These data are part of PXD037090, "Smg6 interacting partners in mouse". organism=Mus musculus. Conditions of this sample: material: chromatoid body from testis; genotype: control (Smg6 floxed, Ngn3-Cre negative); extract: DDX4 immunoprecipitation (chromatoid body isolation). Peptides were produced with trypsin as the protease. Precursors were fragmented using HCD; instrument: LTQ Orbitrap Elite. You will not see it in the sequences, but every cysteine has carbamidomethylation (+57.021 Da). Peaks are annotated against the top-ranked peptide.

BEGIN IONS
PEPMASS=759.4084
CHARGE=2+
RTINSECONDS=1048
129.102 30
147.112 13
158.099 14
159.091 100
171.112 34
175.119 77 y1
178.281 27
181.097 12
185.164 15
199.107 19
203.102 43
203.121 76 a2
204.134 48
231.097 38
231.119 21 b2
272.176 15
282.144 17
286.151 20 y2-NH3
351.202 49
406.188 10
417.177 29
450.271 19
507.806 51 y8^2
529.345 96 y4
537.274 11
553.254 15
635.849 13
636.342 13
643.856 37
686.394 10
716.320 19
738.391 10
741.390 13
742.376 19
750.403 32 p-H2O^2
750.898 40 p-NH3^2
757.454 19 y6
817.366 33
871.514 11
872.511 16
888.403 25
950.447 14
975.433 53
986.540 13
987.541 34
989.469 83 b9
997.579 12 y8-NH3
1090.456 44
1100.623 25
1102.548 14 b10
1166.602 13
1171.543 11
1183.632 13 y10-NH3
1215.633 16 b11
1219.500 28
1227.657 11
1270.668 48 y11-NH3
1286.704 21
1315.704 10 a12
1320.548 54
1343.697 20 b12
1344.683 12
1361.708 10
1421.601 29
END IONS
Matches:
- MVSGETRLDLLQR | 99%
Mods: none
Theoretical neutral mass: 1516.8032 Da
Error: -0.6 ppm
Intensity explained: 36%
Bond coverage: 7 of 12
Protein: L-lactate dehydrogenase C chain (Ldhc, P00342)
Residues: 100-112
Measured neutral mass: 1516.802 Da